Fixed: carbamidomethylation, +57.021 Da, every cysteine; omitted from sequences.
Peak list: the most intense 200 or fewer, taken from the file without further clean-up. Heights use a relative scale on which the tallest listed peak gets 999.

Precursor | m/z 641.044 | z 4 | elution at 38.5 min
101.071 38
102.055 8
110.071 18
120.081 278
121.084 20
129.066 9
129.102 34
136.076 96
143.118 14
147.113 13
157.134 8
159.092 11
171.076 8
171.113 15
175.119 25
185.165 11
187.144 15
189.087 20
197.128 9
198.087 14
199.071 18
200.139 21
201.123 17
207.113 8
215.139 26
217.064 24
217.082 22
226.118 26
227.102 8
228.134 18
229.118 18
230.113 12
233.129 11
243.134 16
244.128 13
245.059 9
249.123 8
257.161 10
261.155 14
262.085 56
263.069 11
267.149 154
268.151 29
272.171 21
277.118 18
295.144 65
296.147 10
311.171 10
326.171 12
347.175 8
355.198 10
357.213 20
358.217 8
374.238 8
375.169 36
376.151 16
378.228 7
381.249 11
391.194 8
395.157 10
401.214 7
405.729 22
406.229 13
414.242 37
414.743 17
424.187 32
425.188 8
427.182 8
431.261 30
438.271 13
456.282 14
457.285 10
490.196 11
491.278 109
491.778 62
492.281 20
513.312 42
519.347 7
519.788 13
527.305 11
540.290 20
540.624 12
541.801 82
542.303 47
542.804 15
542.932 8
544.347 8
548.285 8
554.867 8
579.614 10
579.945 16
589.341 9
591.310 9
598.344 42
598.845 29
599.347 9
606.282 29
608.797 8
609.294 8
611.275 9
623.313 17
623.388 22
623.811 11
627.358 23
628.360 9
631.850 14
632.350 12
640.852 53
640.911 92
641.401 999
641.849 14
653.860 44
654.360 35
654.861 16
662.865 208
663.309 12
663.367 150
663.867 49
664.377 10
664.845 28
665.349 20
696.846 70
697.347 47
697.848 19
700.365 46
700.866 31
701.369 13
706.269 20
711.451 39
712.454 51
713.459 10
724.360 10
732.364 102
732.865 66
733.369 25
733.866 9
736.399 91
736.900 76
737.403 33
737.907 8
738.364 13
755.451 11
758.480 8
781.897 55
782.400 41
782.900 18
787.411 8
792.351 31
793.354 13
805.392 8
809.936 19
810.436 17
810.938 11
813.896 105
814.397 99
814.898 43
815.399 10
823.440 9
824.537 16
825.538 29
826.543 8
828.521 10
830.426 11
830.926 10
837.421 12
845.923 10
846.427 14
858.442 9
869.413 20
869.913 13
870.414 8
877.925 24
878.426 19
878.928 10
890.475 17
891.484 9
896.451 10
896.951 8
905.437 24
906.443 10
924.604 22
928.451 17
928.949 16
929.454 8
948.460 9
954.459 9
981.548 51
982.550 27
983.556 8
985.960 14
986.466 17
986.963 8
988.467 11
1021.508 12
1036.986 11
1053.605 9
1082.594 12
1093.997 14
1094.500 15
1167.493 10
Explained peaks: y1 +R (175.119), y4 +HM(+15.99)F (606.282), y6 +AD (792.351), y8 +PV (988.467), y10^2 +TR (623.313), y11^2 +F (696.846), y12^2 +A (732.364), y13^2 +Y (813.896), y13^3 (542.932), y14^2 +Q (877.925), y15^2 +T (928.451), y16^2 +D (985.960), y18^2 +DT (1093.997), b2 +M(+15.99)N (262.085), b3 +I (375.169), b4 +D (490.196), b6 +TD (706.269), y10-CH4SO^2 (591.310), y11-CH4SO^2 (664.845), y12-CH4SO^2 (700.365), y13-CH4SO^2 (781.897), y14-CH4SO^2 (845.923), y14-NH3^2 (869.413), y15-CH4SO^2 (896.451), b2-CH4SO (198.087), b2-NH3 (245.059), b3-CH4SO (311.171), a3 (347.175), imm Q (101.071), imm H (110.071), imm F (120.081), imm Y (136.076), imm F+i (121.084), y10^2+i (623.811), y11-CH4SO^2+i (665.349), y11^2+i (697.347), y11^2+2i (697.848), y12-CH4SO^2+i (700.866), y12-CH4SO^2+2i (701.369), y12^2+i (732.865), y12^2+2i (733.369), y12^2+3i (733.866), y13-CH4SO^2+i (782.400), y13-CH4SO^2+2i (782.900), y6+i (793.354), y13^2+i (814.397), y13^2+2i (814.898), y13^2+3i (815.399), y14-CH4SO^2+i (846.427), y14-NH3^2+i (869.913), y14-NH3^2+2i (870.414), y14^2+i (878.426), y14^2+2i (878.928), y15-CH4SO^2+i (896.951), y15^2+i (928.949), y15^2+2i (929.454), y16^2+i (986.466), y16^2+2i (986.963), y18^2+i (1094.500)
Possible identities: {"M(+15.99)NIDTDTQYAFTRPVADHM(+15.99)FR": "99%"}
Formula: C110H165N31O36S2; Theoretical neutral mass: 2560.1475 Da; Share of listed intensity explained: 31%; Residues whose order the peaks leave open: M1-N2, T12-R13, P14-V15, A16-D17, H18-F20

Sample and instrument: Cleaved with trypsin. Peptides were fragmented with HCD and the spectra were recorded on Orbitrap Exploris 480.